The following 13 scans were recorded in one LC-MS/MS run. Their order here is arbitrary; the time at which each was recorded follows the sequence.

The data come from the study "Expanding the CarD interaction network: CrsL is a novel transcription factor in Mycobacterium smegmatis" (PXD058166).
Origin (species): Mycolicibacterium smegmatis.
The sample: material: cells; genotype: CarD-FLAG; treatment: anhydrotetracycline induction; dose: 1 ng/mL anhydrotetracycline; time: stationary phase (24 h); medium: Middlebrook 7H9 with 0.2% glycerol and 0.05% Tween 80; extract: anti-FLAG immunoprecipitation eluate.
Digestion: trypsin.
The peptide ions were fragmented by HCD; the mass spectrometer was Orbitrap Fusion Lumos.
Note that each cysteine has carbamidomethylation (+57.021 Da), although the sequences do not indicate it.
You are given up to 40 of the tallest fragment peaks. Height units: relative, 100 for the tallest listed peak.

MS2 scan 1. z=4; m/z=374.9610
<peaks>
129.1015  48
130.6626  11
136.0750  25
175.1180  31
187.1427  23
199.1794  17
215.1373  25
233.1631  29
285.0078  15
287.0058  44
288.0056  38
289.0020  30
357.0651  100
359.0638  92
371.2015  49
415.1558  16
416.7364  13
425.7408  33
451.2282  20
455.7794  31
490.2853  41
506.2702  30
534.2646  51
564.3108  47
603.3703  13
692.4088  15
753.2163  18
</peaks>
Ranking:
1. VRDYLGTKIEFR (99%)
What each peak is: 175.1180 y(1), 451.2282 y(3), 564.3108 y(4), 692.4088 y(5), 425.7408 y(7)^2, 371.2015 b(3), 534.2646 b(4), 416.7364 y(7)-H2O^2, 506.2702 a(4), 136.0750 imm Y
Elution time: 29.9 minutes

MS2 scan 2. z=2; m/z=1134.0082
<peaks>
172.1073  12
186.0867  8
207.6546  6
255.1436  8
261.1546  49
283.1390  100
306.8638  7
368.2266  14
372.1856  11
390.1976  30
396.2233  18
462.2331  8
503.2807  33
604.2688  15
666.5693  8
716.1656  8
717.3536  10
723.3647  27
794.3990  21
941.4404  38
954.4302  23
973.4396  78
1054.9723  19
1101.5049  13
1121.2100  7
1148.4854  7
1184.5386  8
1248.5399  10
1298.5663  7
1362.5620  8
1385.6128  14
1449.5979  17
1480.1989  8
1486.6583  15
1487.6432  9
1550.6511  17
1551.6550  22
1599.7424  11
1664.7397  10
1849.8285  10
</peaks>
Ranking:
1. SAYPGQITSNM[Oxidation]FCAGYLEGGK (99%)
What each peak is: 261.1546 y(3), 390.1976 y(4), 503.2807 y(5), 723.3647 y(7), 794.3990 y(8), 954.4302 y(9), 1101.5049 y(10), 1248.5399 y(11), 1362.5620 y(12), 1449.5979 y(13), 1550.6511 y(14), 973.4396 y(18)^2, 1054.9723 y(19)^2, 604.2688 b(6), 717.3536 b(7), 372.1856 y(4)-H2O, 1184.5386 y(11)-CH4SO, 1385.6128 y(13)-CH4SO, 1486.6583 y(14)-CH4SO, 1599.7424 y(15)-CH4SO, 941.4404 y(18)-CH4SO^2, 1148.4854 b(11)-H2O, 186.0867 internal GQ, 283.1390 internal PGQ, 396.2233 internal PGQI, 1551.6550 y(14)+i
Elution time: 48.6 minutes

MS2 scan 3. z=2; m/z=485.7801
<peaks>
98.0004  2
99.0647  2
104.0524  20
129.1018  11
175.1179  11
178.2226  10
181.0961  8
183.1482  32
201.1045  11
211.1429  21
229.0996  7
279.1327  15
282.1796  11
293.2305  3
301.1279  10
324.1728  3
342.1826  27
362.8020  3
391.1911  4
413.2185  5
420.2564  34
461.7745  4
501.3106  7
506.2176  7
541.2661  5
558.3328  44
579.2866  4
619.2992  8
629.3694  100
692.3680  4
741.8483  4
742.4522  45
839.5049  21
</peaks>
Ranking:
1. MPIAGGAVVR (99%)
What each peak is: 175.1179 y(1), 501.3106 y(5), 558.3328 y(6), 629.3694 y(7), 742.4522 y(8), 839.5049 y(9), 420.2564 y(9)^2, 229.0996 b(2), 342.1826 b(3), 413.2185 b(4), 324.1728 b(3)-H2O, 201.1045 a(2), 183.1482 internal PI-CO, 211.1429 internal PI, 282.1796 internal PIA, 104.0524 imm M
Elution time: 26.4 minutes

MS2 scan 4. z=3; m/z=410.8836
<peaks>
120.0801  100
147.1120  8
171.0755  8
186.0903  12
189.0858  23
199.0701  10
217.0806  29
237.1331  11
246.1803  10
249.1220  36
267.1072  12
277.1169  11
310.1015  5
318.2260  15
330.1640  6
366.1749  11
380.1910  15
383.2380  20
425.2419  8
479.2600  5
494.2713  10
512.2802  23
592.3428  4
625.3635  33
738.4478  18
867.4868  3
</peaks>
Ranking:
1. FESELLEHVK (99%)
What each peak is: 147.1120 y(1), 246.1803 y(2), 383.2380 y(3), 512.2802 y(4), 625.3635 y(5), 738.4478 y(6), 867.4868 y(7), 277.1169 b(2), 494.2713 y(4)-H2O, 425.2419 y(7)-H2O^2, 249.1220 a(2), 189.0858 internal ES-CO, 199.0701 internal ES-H2O, 217.0806 internal ES, 237.1331 internal HV, 267.1072 internal EH, 330.1640 internal SEL, 366.1749 internal EHV, 380.1910 internal LEH, 479.2600 internal LEHV, 120.0801 imm F
Elution time: 31.4 minutes

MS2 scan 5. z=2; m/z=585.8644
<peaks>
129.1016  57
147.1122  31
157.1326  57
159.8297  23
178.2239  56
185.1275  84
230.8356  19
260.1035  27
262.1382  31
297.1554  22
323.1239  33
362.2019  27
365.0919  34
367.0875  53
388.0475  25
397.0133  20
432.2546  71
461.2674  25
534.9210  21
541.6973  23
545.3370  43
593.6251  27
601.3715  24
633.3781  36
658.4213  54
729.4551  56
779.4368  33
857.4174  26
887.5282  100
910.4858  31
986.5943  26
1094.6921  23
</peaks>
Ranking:
1. ALVGTALLGLSR (99%)
What each peak is: 432.2546 y(4), 545.3370 y(5), 658.4213 y(6), 729.4551 y(7), 887.5282 y(9), 986.5943 y(10), 185.1275 b(2), 157.1326 a(2)
Elution time: 52.2 minutes

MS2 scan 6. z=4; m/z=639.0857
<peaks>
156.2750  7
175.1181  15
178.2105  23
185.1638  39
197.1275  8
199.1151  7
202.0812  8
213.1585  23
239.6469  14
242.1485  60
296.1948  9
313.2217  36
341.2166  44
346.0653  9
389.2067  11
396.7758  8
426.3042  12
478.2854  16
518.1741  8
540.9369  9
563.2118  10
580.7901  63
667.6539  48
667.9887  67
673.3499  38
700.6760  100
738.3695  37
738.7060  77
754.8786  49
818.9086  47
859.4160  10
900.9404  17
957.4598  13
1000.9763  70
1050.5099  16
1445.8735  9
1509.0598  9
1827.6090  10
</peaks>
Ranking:
1. AGLVIVSNYQYGKPGGTAPSDFRR (99%)
What each peak is: 175.1181 y(1), 478.2854 y(3), 239.6469 y(3)^2, 580.7901 y(11)^2, 673.3499 y(13)^2, 754.8786 y(14)^2, 818.9086 y(15)^2, 957.4598 y(17)^2, 1000.9763 y(18)^2, 667.6539 y(18)^3, 1050.5099 y(19)^2, 700.6760 y(19)^3, 738.3695 y(20)^3, 242.1485 b(3), 341.2166 b(4), 313.2217 a(4), 185.1638 internal LV-CO, 202.0812 internal SN, 213.1585 internal LV, 667.9887 y(18)^3+i, 738.7060 y(20)^3+i
Elution time: 35.2 minutes

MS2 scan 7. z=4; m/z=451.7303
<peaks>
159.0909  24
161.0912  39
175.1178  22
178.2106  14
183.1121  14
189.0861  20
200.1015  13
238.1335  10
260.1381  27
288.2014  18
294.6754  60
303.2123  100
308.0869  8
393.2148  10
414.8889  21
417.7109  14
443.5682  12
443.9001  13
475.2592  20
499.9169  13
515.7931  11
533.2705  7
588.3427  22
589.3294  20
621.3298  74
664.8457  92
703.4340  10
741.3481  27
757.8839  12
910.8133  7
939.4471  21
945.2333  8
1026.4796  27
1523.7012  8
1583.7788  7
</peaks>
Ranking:
1. TSTWSPDRLGDLGDKR (99%)
What each peak is: 175.1178 y(1), 303.2123 y(2), 475.2592 y(4), 238.1335 y(4)^2, 159.0909 y(4)^3, 588.3427 y(5), 294.6754 y(5)^2, 621.3298 y(11)^2, 664.8457 y(12)^2, 443.5682 y(12)^3, 757.8839 y(13)^2, 189.0861 b(2), 161.0912 a(2), 443.9001 y(12)^3+i
Elution time: 30.0 minutes

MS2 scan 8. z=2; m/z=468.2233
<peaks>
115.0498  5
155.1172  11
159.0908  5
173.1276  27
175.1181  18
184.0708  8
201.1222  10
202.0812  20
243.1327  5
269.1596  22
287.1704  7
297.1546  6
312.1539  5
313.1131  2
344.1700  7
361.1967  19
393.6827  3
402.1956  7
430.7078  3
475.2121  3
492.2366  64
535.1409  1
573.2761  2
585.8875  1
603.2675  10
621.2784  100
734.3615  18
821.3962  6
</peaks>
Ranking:
1. GGSLEMWR (99%)
What each peak is: 175.1181 y(1), 361.1967 y(2), 492.2366 y(3), 621.2784 y(4), 734.3615 y(5), 821.3962 y(6), 115.0498 b(2), 202.0812 b(3), 344.1700 y(2)-NH3, 475.2121 y(3)-NH3, 603.2675 y(4)-H2O, 402.1956 y(6)-H2O^2, 430.7078 y(7)-H2O^2, 184.0708 b(3)-H2O, 297.1546 b(4)-H2O, 173.1276 internal SL-CO, 201.1222 internal SL, 243.1327 internal LE, 159.0908 imm W
Elution time: 34.2 minutes

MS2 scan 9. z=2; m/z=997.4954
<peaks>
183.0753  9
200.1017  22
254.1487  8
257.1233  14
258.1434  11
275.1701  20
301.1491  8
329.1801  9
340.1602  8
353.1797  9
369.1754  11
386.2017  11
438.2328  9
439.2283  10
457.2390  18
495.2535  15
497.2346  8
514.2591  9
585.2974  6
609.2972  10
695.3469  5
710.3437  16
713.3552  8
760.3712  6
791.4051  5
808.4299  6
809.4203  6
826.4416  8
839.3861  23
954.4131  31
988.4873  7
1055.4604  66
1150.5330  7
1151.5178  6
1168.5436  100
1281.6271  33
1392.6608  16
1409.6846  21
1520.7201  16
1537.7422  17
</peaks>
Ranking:
1. AQTGVQQILTDETNGYGAK (99%)
What each peak is: 275.1701 y(3), 438.2328 y(4), 495.2535 y(5), 609.2972 y(6), 710.3437 y(7), 839.3861 y(8), 954.4131 y(9), 1055.4604 y(10), 1168.5436 y(11), 1281.6271 y(12), 1409.6846 y(13), 1537.7422 y(14), 200.1017 b(2), 301.1491 b(3), 457.2390 b(5), 585.2974 b(6), 713.3552 b(7), 826.4416 b(8), 258.1434 y(3)-NH3, 1150.5330 y(11)-H2O, 1151.5178 y(11)-NH3, 1392.6608 y(13)-NH3, 1520.7201 y(14)-NH3, 760.3712 y(14)-H2O^2, 183.0753 b(2)-NH3, 340.1602 b(4)-H2O, 439.2283 b(5)-H2O, 695.3469 b(7)-H2O, 808.4299 b(8)-H2O, 988.4873 parent-H2O^2, 257.1233 internal QQ, 386.2017 internal QTGV
Elution time: 41.8 minutes

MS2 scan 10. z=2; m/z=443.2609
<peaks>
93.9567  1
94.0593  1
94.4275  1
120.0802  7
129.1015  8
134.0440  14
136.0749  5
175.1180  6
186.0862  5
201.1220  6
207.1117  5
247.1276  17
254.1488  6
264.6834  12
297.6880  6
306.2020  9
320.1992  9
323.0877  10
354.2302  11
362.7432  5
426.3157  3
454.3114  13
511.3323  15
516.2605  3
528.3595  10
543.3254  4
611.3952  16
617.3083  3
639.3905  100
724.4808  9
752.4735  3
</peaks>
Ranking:
1. LRALGQID (95%)
What each peak is: 134.0440 y(1), 247.1276 y(2), 454.3114 b(4), 511.3323 b(5), 639.3905 b(6), 320.1992 b(6)^2, 752.4735 b(7), 426.3157 a(4), 611.3952 a(6), 724.4808 a(7), 186.0862 internal GQ
Elution time: 27.8 minutes

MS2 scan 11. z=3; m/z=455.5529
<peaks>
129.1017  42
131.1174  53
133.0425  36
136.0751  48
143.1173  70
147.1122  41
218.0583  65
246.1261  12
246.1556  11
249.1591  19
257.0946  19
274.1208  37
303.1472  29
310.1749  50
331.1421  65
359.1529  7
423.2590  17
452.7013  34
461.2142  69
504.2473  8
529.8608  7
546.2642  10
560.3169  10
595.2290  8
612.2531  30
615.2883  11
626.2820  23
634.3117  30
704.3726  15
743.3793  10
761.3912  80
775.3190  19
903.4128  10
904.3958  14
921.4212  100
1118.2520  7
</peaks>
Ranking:
1. ICGICGGSHLYK (99%)
What each peak is: 147.1122 y(1), 310.1749 y(2), 423.2590 y(3), 560.3169 y(4), 704.3726 y(6), 761.3912 y(7), 921.4212 y(8), 461.2142 y(8)^2, 546.2642 y(10)^2, 626.2820 y(11)^2, 274.1208 b(2), 331.1421 b(3), 129.1017 y(1)-H2O, 743.3793 y(7)-H2O, 903.4128 y(8)-H2O, 904.3958 y(8)-NH3, 452.7013 y(8)-NH3^2, 246.1261 a(2), 303.1472 a(3), 218.0583 internal CG, 133.0425 imm C(cam), 136.0751 imm Y
Elution time: 21.5 minutes

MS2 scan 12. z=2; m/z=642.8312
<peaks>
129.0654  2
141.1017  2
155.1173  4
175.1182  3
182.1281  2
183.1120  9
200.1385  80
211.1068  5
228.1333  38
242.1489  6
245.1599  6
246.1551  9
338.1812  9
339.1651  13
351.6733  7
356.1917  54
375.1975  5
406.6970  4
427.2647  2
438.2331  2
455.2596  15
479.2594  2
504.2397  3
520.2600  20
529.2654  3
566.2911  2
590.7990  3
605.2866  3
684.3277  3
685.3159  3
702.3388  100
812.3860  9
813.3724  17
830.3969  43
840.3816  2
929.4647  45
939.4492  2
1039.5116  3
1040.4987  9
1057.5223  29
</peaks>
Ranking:
1. NIQVQPTEEAR (99%)
What each peak is: 175.1182 y(1), 246.1551 y(2), 375.1975 y(3), 504.2397 y(4), 605.2866 y(5), 702.3388 y(6), 351.6733 y(6)^2, 830.3969 y(7), 929.4647 y(8), 1057.5223 y(9), 529.2654 y(9)^2, 228.1333 b(2), 356.1917 b(3), 455.2596 b(4), 684.3277 y(6)-H2O, 685.3159 y(6)-NH3, 812.3860 y(7)-H2O, 813.3724 y(7)-NH3, 406.6970 y(7)-H2O^2, 1040.4987 y(9)-NH3, 520.2600 y(9)-H2O^2, 211.1068 b(2)-NH3, 338.1812 b(3)-H2O, 339.1651 b(3)-NH3, 438.2331 b(4)-NH3, 566.2911 b(5)-NH3, 200.1385 a(2), 427.2647 a(4), 242.1489 internal IQ
Elution time: 18.9 minutes

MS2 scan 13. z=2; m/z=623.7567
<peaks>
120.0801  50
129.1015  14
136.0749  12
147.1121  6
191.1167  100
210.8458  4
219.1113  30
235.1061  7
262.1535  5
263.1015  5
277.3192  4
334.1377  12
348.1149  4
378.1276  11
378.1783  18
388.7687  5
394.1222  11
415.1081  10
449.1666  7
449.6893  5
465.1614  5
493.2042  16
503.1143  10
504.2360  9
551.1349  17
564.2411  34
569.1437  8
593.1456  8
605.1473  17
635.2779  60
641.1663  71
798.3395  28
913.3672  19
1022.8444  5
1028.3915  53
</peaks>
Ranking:
1. AFDDYAADCAK (99%)
What each peak is: 147.1121 y(1), 378.1783 y(3), 493.2042 y(4), 564.2411 y(5), 635.2779 y(6), 798.3395 y(7), 913.3672 y(8), 1028.3915 y(9), 219.1113 b(2), 334.1377 b(3), 449.1666 b(4), 129.1015 y(1)-H2O, 191.1167 a(2), 235.1061 internal YA, 263.1015 internal FD, 378.1276 internal FDD, 394.1222 internal DDY, 465.1614 internal DDYA, 120.0801 imm F, 136.0749 imm Y
Elution time: 25.6 minutes